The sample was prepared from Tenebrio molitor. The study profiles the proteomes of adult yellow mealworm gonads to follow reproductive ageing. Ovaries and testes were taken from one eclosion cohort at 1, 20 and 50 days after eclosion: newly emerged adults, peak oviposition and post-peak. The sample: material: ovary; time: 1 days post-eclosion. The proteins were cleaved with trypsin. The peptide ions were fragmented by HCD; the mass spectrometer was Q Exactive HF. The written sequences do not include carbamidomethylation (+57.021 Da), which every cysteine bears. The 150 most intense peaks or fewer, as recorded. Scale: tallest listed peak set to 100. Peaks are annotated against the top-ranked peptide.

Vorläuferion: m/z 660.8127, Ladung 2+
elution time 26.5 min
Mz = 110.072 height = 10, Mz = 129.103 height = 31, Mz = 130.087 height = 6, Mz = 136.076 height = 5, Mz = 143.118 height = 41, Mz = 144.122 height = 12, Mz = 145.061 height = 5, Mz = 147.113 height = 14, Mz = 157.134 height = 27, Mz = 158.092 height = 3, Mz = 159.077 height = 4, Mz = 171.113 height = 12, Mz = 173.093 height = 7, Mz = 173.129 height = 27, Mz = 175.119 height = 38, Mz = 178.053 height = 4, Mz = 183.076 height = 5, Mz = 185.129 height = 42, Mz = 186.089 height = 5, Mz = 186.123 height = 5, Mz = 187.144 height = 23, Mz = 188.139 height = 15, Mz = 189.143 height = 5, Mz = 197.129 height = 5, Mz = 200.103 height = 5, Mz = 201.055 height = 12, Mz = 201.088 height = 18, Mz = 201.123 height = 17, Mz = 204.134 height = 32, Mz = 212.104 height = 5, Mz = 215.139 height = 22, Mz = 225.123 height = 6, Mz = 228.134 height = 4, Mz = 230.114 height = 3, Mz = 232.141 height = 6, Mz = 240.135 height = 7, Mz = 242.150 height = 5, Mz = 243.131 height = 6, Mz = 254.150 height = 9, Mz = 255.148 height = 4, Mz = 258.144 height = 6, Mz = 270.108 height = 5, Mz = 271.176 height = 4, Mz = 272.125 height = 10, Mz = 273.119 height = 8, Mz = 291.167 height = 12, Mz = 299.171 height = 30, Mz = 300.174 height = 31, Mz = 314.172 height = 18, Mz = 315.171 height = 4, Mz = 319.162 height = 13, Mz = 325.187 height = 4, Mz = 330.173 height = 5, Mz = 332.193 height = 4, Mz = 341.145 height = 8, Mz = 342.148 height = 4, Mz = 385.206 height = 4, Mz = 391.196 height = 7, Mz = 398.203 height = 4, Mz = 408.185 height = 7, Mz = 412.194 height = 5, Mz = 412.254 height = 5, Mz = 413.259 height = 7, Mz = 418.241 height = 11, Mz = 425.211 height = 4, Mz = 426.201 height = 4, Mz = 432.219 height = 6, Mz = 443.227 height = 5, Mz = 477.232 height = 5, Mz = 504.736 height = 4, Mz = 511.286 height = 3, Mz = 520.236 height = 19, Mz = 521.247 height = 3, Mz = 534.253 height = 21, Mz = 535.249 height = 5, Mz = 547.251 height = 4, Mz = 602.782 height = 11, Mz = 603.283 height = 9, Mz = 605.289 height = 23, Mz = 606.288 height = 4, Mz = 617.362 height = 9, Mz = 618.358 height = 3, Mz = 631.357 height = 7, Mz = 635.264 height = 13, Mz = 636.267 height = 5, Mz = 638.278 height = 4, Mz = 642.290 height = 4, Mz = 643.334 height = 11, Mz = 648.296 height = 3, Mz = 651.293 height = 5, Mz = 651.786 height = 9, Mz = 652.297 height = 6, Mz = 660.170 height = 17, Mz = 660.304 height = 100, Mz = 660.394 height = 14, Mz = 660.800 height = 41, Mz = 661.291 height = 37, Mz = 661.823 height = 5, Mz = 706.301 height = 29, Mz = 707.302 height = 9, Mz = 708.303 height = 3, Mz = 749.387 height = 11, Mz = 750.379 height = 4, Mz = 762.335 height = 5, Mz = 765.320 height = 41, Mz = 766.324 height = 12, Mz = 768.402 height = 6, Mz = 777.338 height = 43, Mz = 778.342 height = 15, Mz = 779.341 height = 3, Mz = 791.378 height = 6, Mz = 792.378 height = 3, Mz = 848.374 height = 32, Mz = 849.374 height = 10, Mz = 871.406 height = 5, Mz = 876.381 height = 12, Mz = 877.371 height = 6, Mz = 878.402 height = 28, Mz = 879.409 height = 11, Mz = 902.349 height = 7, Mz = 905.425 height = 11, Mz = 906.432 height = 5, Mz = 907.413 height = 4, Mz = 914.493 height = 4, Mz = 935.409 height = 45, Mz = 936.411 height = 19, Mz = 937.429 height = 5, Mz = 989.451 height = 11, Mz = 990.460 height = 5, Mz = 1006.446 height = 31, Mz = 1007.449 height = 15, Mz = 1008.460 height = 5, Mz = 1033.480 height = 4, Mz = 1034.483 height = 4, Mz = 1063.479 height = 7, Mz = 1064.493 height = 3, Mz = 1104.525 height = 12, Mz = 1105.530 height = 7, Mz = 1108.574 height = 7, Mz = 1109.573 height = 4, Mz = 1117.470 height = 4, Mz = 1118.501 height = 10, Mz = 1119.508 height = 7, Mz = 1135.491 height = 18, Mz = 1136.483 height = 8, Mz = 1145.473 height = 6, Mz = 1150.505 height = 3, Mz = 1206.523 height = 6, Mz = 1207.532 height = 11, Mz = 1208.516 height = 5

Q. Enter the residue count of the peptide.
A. 14 residues long.

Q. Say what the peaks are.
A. y1-H2O at 129.103; y1-NH3 at 130.087; a2 at 143.118; a2 iso1 at 144.122; y1 at 147.113; b2 at 171.113; int. AGG at 186.089; y2-H2O at 186.123; y2 at 204.134; b3-H2O at 240.135; b3 at 258.144; int. SGQ at 273.119; y3 at 291.167; int. GQL at 299.171; b4 at 315.171; b5-H2O at 425.211; b5-NH3 at 426.201; b5 at 443.227; y5 at 477.232; y6 at 534.253; y7 at 605.289; y7 iso1 at 606.288; p-NH3(2+) at 652.297; y8 at 765.320; y8 iso1 at 766.324; y9 at 878.402; y9 iso1 at 879.409; y10-NH3 at 989.451; y10-NH3 iso1 at 990.460; y10 at 1006.446; y10 iso1 at 1007.449; y10 iso2 at 1008.460; y11 at 1063.479; y12 at 1150.505; y13 at 1207.532

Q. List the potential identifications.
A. LGSGQLCAGGESGK
Reliability: 0.99
Likely co-fragmented peptide: TIAQNCGANTIR [z=2] - y1 at 175.119; b2 at 215.139; y6 at 631.357; y7 at 791.378; y8 at 905.425; y9 at 1033.480; y10 at 1104.525